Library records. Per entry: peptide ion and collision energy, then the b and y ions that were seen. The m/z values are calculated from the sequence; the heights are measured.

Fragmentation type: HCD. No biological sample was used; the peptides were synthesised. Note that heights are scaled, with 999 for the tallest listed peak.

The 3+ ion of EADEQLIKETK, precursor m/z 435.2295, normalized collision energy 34
147.113 416 y1+
201.087 35 b2+
248.160 999 y2+
253.153 90 y4++
309.695 157 y5++
316.114 47 b3+
366.237 131 y6++
377.203 470 y3+
430.266 83 y7++
464.243 6 b8++
494.787 99 y8++
505.298 868 y4+
552.301 332 y9++
573.215 7 b5+
587.819 42 y10++
618.382 705 y5+
731.466 525 y6+
859.525 97 y7+
927.478 8 b8+
988.567 9 y8+

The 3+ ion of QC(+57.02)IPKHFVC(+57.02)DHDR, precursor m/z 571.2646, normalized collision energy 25
175.119 311 y1+
289.096 81 b2+
427.205 105 y3+
474.703 214 y7++
543.233 532 y8++
655.807 999 y10++
702.262 295 y5+
712.349 258 y11++
792.364 76 y12++
801.331 102 y6+
948.399 82 y7+

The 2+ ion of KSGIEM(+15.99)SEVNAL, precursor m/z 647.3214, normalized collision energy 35
132.102 625 y1+
203.139 760 y2+
216.134 90 b2+
273.156 32 b3+
317.182 140 y3+
331.663 100 b6++
375.179 67 b7++
386.240 311 b4+
416.250 18 y4+
439.700 162 b8++
489.234 48 b9++
515.282 321 b5+
546.255 30 b10++
581.774 327 b11++
662.318 323 b6+
749.350 262 b7+
779.360 18 y7+
878.392 999 b8+
977.461 539 b9+
1091.504 289 b10+
1162.541 76 b11+

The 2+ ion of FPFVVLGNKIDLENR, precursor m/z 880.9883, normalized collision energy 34
175.119 114 y1+
245.128 914 b2+
289.162 307 y2+
392.197 611 b3+
418.204 60 y3+
491.265 441 b4+
529.783 34 y9++
531.289 558 y4+
586.325 100 y10++
590.334 219 b5+
635.859 100 y11++
646.315 197 y5+
685.394 122 y12++
703.418 61 b6+
758.928 82 y13++
759.400 234 y6+
807.454 309 y14++
874.482 15 b8+
887.495 142 y7+
1001.537 191 y8+
1058.559 999 y9+
1171.643 841 y10+
1230.688 40 b11+
1270.711 733 y11+
1369.780 215 y12+
1472.815 14 b13+
1516.848 229 y13+

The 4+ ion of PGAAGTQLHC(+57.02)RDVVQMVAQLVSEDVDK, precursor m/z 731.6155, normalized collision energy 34
147.113 191 y1+
155.081 154 b2+
226.119 142 b3+
262.140 172 y2+
297.156 71 b4+
354.177 21 b5+
361.208 114 y3+
422.200 73 b12+++
455.223 74 b13+++
455.225 74 b6+
476.235 175 y4+
488.246 90 b14+++
530.932 922 b15+++
574.612 200 b16+++
575.283 185 b11++
583.283 65 b7+
605.278 108 y5+
607.635 81 b17+++
631.314 56 b18+++
632.796 230 b12++
682.330 294 b13++
692.310 641 y6+
696.367 46 b8+
711.695 35 b20+++
731.865 725 b14++
791.378 600 y7+
795.894 999 b15++
833.426 108 b9+
861.414 545 b16++
904.462 363 y8+
910.948 176 b17++
946.467 193 b18++
1010.496 96 b19++
1032.521 122 y9+
1103.558 198 y10+
1202.626 44 y11+

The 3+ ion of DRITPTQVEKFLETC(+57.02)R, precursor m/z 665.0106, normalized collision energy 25
175.119 361 y1+
406.717 162 b7++
413.200 83 y6++
436.197 318 y3+
456.251 317 b8++
477.247 435 y7++
486.267 274 b4+
520.772 105 b9++
541.769 110 y8++
565.240 357 y4+
584.820 109 b10++
591.303 237 y9++
658.354 736 b11++
678.324 571 y5+
684.367 127 b6+
714.896 175 b12++
754.382 193 y12++
779.417 223 b13++
804.906 104 y13++
812.426 470 b7+
825.392 999 y6+
911.495 289 b8+
953.487 355 y7+
1040.537 437 b9+
1082.530 182 y8+

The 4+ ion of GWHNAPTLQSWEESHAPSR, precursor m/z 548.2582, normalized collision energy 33
175.119 370 y1+
262.151 49 y2+
284.154 74 y5++
327.670 92 y6++
332.154 186 b6++
359.204 577 y3+
381.167 116 b3+
382.677 144 b7++
392.191 118 y7++
395.848 41 y10+++
430.241 499 y4+
439.219 203 b8++
456.712 380 y8++
476.229 63 y12+++
495.210 121 b4+
503.249 174 b9++
542.262 260 y14+++
549.752 423 y9++
566.247 558 b5+
567.300 203 y5+
593.268 999 y10++
654.332 315 y6+
657.297 261 y11++
713.839 161 y12++
764.347 350 b7+
764.363 350 y13++
783.374 318 y7+
877.432 123 b8+
912.417 294 y8+
1098.496 73 y9+